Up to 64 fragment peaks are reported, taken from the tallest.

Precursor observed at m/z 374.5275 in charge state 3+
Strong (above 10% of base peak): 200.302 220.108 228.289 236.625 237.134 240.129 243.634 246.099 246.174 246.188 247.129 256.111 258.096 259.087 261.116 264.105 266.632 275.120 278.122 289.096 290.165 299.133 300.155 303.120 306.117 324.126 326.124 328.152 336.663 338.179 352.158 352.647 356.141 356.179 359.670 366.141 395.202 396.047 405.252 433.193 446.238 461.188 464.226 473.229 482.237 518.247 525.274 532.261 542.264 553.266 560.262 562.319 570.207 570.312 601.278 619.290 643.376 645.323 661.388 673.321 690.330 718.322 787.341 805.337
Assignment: DAHHVTGSAVK
Match probability: 90%
Formula: C47H76N16O16
Error: -1.6 ppm
Explained intensity: 41%
Bonds covered: 4 of 10
From protein: Argininosuccinate lyase (argH, Q9A683)
Location: 381-391
Organism: Caulobacter vibrioides
Residues the ladder does not order: D1-H3, T6-G7, S8-K11
Ion assignments:
461.188: b(4)
324.126: b(3)
433.193: a(4)
306.117: b(3)-H2O
532.261: a(5)
395.202: int(HVTG)
643.376: y(7)-H2O
661.388: y(7)
562.319: y(6)
787.341: b(8)-H2O
338.179: int(HVT)
718.322: b(7)
690.330: a(7)
560.262: b(5)
359.670: b(7)++

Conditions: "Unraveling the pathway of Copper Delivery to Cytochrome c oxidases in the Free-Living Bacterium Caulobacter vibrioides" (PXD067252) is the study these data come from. The sample was sourced from Caulobacter vibrioides NA1000. The sample: strain: NA1000; material: whole cells. The proteins were cleaved with trypsin. The instrument was timsTOF Pro.